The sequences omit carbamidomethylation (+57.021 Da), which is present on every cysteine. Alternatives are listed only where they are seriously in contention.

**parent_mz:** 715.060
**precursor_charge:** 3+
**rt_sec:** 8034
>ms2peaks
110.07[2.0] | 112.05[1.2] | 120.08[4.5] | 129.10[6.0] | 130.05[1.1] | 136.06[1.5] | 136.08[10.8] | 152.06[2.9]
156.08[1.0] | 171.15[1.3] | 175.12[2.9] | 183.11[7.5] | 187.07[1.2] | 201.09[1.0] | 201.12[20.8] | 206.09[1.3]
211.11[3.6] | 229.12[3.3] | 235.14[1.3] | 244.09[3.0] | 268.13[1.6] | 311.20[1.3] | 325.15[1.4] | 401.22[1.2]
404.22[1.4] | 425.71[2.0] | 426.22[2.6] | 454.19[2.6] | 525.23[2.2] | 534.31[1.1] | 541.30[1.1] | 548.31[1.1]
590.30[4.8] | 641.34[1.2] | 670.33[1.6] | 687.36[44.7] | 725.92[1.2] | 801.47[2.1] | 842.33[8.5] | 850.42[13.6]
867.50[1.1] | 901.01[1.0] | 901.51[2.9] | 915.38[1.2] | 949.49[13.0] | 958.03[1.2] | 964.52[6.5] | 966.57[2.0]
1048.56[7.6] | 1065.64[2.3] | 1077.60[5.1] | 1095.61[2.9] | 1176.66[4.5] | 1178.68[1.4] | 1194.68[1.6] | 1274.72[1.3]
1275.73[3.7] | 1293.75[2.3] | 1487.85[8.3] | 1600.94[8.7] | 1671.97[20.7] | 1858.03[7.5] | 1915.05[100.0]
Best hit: EVGGEALGRLLVVYPWTQR [confident]
PTMs: none; Formula: C98H155N27O27; Calculated mass: 2142.1586 Da; Matched intensity: 84%; Backbone bonds with an ion: 14 of 18; Observed mass: 2142.158 Da; Cleavage: one end was not made by the enzyme
Ion assignments: 136.08: immonium Y; 175.12: y_1; 187.07: int GE; 201.09: int EA; 201.12: a_2; 211.11: b_2-H2O; 229.12: b_2; 244.09: int GGE; 268.13: b_3-H2O; 325.15: b_4-H2O; 404.22: y_3; 425.71: y_6++; 426.22: b_9-H2O++; 454.19: b_5-H2O; 525.23: b_6-H2O; 548.31: b_11++; 590.30: y_4; 670.33: y_5-NH3; 687.36: y_5; 850.42: y_6; 901.01: y_15++; 949.49: y_7; 958.03: y_17++; 964.52: b_10-H2O; 1048.56: y_8; 1077.60: b_11-H2O; 1095.61: b_11; 1176.66: b_12-H2O; 1194.68: b_12; 1274.72: y_10; 1275.73: b_13-H2O; 1293.75: b_13; 1487.85: y_12; 1600.94: y_13; 1671.97: y_14; 1858.03: y_16; 1915.05: y_17

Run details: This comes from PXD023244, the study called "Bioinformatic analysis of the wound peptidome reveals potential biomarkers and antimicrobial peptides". Species sampled: Homo sapiens. Recorded for this sample: material: wound fluid; method: Q Exactive HF-X, label free, data-dependent acquisition. The sample was digested using trypsin.